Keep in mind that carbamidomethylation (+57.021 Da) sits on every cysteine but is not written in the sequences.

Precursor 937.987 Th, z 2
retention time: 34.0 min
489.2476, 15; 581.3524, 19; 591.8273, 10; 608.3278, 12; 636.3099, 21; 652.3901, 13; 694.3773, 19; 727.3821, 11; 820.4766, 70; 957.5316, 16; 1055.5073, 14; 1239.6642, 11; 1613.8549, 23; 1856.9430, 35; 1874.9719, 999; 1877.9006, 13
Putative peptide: FNINFGPQHPAAHGVLR [very high]
PTMs: none; Monoisotopic mass: 1873.9700 Da; Share of listed intensity explained: 93%; Bond coverage: 8 of 16; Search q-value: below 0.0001; Stretches of unproven order: F1-N2, I3-N4, P7-Q8, P10-A11, H13-R17
Assignments:
- 489.25: b4
- 581.35: y5
- 591.83: y11++
- 636.31: b5
- 652.39: y6
- 820.48: y8
- 957.53: y9
- 1055.51: b9
- 1239.66: y12
- 1613.85: y15
- 1874.97: prec

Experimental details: The origin of the sample is Caulobacter vibrioides NA1000. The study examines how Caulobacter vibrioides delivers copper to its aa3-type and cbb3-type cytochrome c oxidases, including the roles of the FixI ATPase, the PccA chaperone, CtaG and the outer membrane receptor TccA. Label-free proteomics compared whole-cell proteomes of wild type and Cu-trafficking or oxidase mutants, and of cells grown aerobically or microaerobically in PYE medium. The sample: strain: NA1000; material: whole cells. Protease: trypsin. For these measurements the instrument was timsTOF Pro.